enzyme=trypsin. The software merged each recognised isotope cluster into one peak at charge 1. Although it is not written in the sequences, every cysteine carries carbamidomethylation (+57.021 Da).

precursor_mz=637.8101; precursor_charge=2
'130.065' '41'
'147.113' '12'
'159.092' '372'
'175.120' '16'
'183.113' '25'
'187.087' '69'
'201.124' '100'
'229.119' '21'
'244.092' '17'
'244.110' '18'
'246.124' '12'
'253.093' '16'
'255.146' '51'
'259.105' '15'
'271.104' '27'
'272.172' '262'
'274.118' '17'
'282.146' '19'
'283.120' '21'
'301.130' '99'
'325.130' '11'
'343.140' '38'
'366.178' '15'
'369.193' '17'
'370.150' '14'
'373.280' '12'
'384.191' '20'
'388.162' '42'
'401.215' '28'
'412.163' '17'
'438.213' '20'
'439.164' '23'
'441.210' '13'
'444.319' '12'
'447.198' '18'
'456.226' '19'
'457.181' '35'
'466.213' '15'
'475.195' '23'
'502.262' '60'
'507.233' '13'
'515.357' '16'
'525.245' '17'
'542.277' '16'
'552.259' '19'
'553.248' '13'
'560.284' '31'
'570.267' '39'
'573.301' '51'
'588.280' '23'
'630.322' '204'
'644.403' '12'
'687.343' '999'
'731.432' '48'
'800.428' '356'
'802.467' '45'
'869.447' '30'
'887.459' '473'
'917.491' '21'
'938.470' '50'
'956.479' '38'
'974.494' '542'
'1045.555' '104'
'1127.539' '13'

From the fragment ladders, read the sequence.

Precursor record: m/z 637.8101 | charge 2+ | neutral mass 1273.606 Da.

y series, reading in from the C-terminus, initial value water plus a proton (19.018):
y1 175.120: +156.102 = R
y2 272.172: +97.052 = P
y3 401.215: +129.043 = E
y4 502.262: +101.047 = T
y5 573.301: +71.039 = A
y6 630.322: +57.021 = G
y7 687.343: +57.021 = G
y8 800.428: +113.085 = L/I
y9 887.459: +87.031 = S
y10 974.494: +87.035 = S
Gap from the last y ion to MH+: 300.12 = a gap (could be H + Y, or N + W, in either order)

Take a proton (1.007) as the start and read the b series from the N-terminus:
b ion 301.130: +300.123 = a gap (could be H + Y, or N + W, in either order)
b ion 388.162: +87.032 = S
b ion 475.195: +87.033 = S
b ion 588.280: +113.085 = L/I

What the steps support is {300.123}SSLGGATEPR; they leave the rest open. L is written for L/I.

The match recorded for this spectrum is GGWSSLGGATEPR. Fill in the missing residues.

- GGW: calculated 300.122, observed 300.123
Whole peptide: calculated 1273.605 Da, measured 1273.606.

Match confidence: 99%
Peak labels: immonium W at 159.092, y1 at 175.120, int SL-H2O at 183.113, int SL at 201.124, int GW at 244.110, int WS-CO at 246.124, y2-NH3 at 255.146, y2 at 272.172, int WS at 274.118, b3-H2O at 283.120, b3 at 301.130, b4-H2O at 370.150, y3-NH3 at 384.191, b4 at 388.162, y3 at 401.215, a5 at 447.198, b5-H2O at 457.181, b5 at 475.195, y4 at 502.262, a6 at 560.284, b6-H2O at 570.267, y5 at 573.301, b6 at 588.280, y6 at 630.322, y7 at 687.343, y8 at 800.428, y9-H2O at 869.447, y9 at 887.459, y10-H2O at 956.479, y10 at 974.494